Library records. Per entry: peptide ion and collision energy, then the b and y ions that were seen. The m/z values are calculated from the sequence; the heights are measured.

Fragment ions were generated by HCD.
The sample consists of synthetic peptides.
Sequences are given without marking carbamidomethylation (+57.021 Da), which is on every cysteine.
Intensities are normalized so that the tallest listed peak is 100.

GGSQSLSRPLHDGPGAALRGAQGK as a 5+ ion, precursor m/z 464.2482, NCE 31
[115.050, 27] [b2]
[147.113, 43] [y1]
[202.082, 8] [b3]
[204.134, 26] [y2]
[342.533, 27] [y11^3+]
[365.222, 10] [y7^2+]
[400.741, 16] [y8^2+]
[436.259, 14] [y9^2+]
[445.569, 26] [y14^3+]
[460.251, 13] [y5]
[463.901, 15] [b14^3+]
[464.770, 100] [y10^2+]
[513.296, 76] [y11^2+]
[515.615, 14] [y16^3+]
[530.266, 13] [b17^3+]
[541.807, 80] [y12^2+]
[560.797, 8] [b11^2+]
[596.659, 65] [y18^3+]
[599.320, 66] [y13^2+]
[616.353, 8] [y6]
[618.310, 8] [b12^2+]
[634.354, 19] [y19^3+]
[646.821, 11] [b13^2+]
[663.364, 85] [y20^3+]
[667.850, 14] [y14^2+]
[729.437, 16] [y7]
[772.918, 13] [y16^2+]
[800.474, 13] [y8]
[871.511, 8] [y9]
[928.532, 12] [y10]

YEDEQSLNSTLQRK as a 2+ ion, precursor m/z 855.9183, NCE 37
[293.113, 39] [b2]
[303.214, 13] [y2]
[408.140, 46] [b3]
[431.272, 16] [y3]
[523.801, 3] [y9^2+]
[537.183, 12] [b4]
[544.357, 16] [y4]
[645.404, 17] [y5]
[732.436, 39] [y6]
[774.387, 5] [y13^2+]
[846.479, 74] [y7]
[959.563, 44] [y8]
[1046.595, 100] [y9]
[1174.654, 41] [y10]
[1303.696, 13] [y11]
[1418.723, 26] [y12]
[1547.766, 4] [y13]

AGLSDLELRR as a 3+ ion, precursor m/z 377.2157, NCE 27
[129.066, 7] [b2]
[175.119, 8] [y1]
[222.656, 5] [y3^2+]
[242.150, 1] [b3]
[287.177, 1] [y4^2+]
[329.182, 1] [b4]
[331.220, 1] [y2]
[343.719, 35] [y5^2+]
[401.233, 11] [y6^2+]
[444.304, 2] [y3]
[444.749, 87] [y7^2+]
[501.291, 42] [y8^2+]
[529.801, 100] [y9^2+]
[573.347, 1] [y4]
[686.431, 1] [y5]
[801.458, 1] [y6]
[888.490, 1] [y7]

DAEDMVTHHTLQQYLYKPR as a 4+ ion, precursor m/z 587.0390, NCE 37
[175.119, 18] [y1]
[187.071, 60] [b2]
[272.172, 34] [y2]
[282.169, 3] [y4^2+]
[316.114, 11] [b3]
[338.711, 7] [y5^2+]
[346.143, 2] [b9^3+]
[400.267, 30] [y3]
[420.242, 5] [y6^2+]
[431.141, 7] [b4]
[482.933, 2] [y11^3+]
[484.272, 4] [y7^2+]
[528.620, 6] [y12^3+]
[562.302, 7] [y13^3+]
[563.330, 100] [y4]
[595.325, 2] [y14^3+]
[604.843, 3] [y9^2+]
[639.005, 3] [y15^3+]
[655.367, 6] [y10^2+]
[676.414, 67] [y5]
[689.806, 4] [b12^2+]
[720.362, 3] [y17^3+]
[723.896, 24] [y11^2+]
[753.836, 3] [b13^2+]
[792.426, 10] [y12^2+]
[839.477, 55] [y6]
[842.950, 12] [y13^2+]
[892.484, 8] [y14^2+]
[958.004, 3] [y15^2+]
[967.536, 32] [y7]
[1095.595, 12] [y8]
[1208.679, 7] [y9]
[1309.726, 10] [y10]
[1446.785, 3] [y11]

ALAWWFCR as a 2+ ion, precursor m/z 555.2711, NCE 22
[175.119, 12] [y1]
[185.128, 83] [b2]
[256.166, 21] [b3]
[427.692, 16] [y5^2+]
[442.245, 23] [b4]
[463.211, 25] [y6^2+]
[482.218, 40] [y3]
[668.297, 99] [y4]
[854.377, 78] [y5]
[925.414, 100] [y6]

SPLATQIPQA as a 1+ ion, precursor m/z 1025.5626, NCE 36
[185.092, 32] [b2]
[218.114, 15] [y2]
[298.176, 100] [b3]
[315.166, 74] [y3]
[369.213, 94] [b4]
[428.250, 5] [y4]
[470.261, 36] [b5]
[598.320, 38] [b6]
[711.404, 7] [b7]

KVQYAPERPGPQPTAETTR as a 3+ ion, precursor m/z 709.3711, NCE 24
[175.119, 3] [y1]
[228.171, 17] [b2]
[356.229, 10] [b3]
[377.214, 6] [y3]
[486.767, 2] [b8^2+]
[519.293, 10] [b4]
[577.794, 3] [y11^2+]
[590.330, 24] [b5]
[655.844, 6] [y12^2+]
[676.359, 5] [b12^2+]
[720.365, 2] [y13^2+]
[768.892, 100] [y14^2+]
[775.394, 10] [y7]
[775.410, 10] [b14^2+]
[804.410, 53] [y15^2+]
[875.450, 7] [b16^2+]
[885.942, 74] [y16^2+]
[949.971, 95] [y17^2+]
[976.497, 2] [b18^2+]
[999.506, 55] [y18^2+]
[1000.506, 26] [y9]
[1154.580, 3] [y11]

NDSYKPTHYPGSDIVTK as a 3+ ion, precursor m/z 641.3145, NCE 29
[147.113, 13] [y1]
[230.077, 17] [b2]
[248.160, 11] [y2]
[317.109, 6] [b3]
[347.229, 3] [y3]
[408.727, 35] [y8^2+]
[460.313, 7] [y4]
[472.217, 42] [b8^2+]
[490.258, 12] [y9^2+]
[553.749, 19] [b9^2+]
[558.788, 4] [y10^2+]
[657.838, 17] [y12^2+]
[662.372, 2] [y6]
[719.393, 14] [y7]
[721.886, 7] [y13^2+]
[731.815, 14] [b13^2+]
[788.357, 8] [b14^2+]
[803.417, 8] [y14^2+]
[806.368, 9] [b7]
[816.446, 100] [y8]
[837.892, 4] [b15^2+]
[846.933, 15] [y15^2+]
[888.415, 3] [b16^2+]
[904.447, 4] [y16^2+]
[943.427, 24] [b8]
[979.509, 10] [y9]
[1106.490, 10] [b9]
[1314.669, 3] [y12]

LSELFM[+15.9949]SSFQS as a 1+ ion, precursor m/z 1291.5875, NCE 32
[201.123, 14] [b2]
[234.108, 14] [y2]
[330.166, 100] [b3]
[381.177, 11] [y3]
[443.250, 39] [b4]
[468.209, 9] [y4]
[555.241, 4] [y5]
[590.318, 27] [b5]
[702.276, 6] [y6]
[737.354, 16] [b6]
[824.386, 6] [b7]
[849.345, 4] [y7]
[911.418, 5] [b8]
[962.429, 2] [y8]

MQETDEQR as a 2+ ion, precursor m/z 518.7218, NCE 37
[175.119, 37] [y1]
[260.106, 8] [b2]
[303.178, 44] [y2]
[432.220, 37] [y3]
[547.247, 7] [y4]
[648.295, 42] [y5]
[777.337, 100] [y6]
[905.396, 19] [y7]

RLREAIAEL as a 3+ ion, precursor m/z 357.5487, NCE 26
[132.102, 34] [y1]
[213.650, 1] [b3^2+]
[261.145, 1] [y2]
[278.172, 4] [b4^2+]
[313.690, 9] [b5^2+]
[370.232, 25] [b6^2+]
[405.751, 69] [b7^2+]
[470.272, 100] [b8^2+]
[739.457, 2] [b6]

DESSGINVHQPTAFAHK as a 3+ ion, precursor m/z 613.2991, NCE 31
[147.113, 5] [y1]
[245.077, 77] [b2]
[284.172, 14] [y2]
[332.109, 11] [b3]
[355.209, 6] [y3]
[386.211, 2] [y7^2+]
[450.240, 1] [y8^2+]
[476.162, 1] [b5]
[502.277, 5] [y4]
[518.770, 12] [y9^2+]
[568.304, 5] [y10^2+]
[573.314, 4] [y5]
[625.325, 26] [y11^2+]
[674.362, 2] [y6]
[681.867, 9] [y12^2+]
[710.378, 37] [y13^2+]
[753.894, 37] [y14^2+]
[771.415, 44] [y7]
[797.410, 100] [y15^2+]
[899.473, 6] [y8]
[1036.532, 14] [y9]
[1135.601, 2] [y10]
[1249.644, 2] [y11]